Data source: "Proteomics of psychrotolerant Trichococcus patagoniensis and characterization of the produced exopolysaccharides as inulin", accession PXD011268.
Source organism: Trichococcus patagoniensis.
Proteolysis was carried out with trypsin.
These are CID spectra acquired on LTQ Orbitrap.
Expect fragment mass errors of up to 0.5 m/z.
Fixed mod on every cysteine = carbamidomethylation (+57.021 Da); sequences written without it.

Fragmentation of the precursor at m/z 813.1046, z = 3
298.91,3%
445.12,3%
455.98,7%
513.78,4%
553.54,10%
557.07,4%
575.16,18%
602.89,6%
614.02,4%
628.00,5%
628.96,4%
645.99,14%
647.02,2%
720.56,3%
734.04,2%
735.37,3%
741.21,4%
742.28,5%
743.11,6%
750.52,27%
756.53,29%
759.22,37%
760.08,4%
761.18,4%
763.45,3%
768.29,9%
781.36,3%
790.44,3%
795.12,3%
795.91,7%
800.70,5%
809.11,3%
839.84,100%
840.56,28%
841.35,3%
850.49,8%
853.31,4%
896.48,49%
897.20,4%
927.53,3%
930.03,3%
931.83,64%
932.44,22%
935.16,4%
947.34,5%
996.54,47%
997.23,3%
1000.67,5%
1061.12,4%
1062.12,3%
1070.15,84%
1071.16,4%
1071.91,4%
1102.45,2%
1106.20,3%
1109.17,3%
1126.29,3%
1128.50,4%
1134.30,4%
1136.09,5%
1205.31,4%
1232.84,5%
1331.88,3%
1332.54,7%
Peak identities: {"y14++": 839.84, "y15++": 896.48, "y16++": 931.83, "y17++": 996.54, "y18++": 1070.15, "y19+++": 756.53, "b3": 298.91, "b5": 575.16, "b6": 645.99, "b7": 759.22, "y19-H2O+++": 750.52, "b7-H2O": 741.21, "b7-NH3": 742.28, "b6 13C": 647.02, "b7 13C": 760.08}
Assignment: GLQFEALPQFTPELFM(ox)KVTPK
Certainty: good, 90%
Molecular formula: C115H177N25O31S
Theoretical neutral mass: 2436.2763 Da
Error: +6.4 ppm
Matched intensity: 66%
Bond coverage: 6 of 20
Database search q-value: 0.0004
Taxon: Trichococcus patagoniensis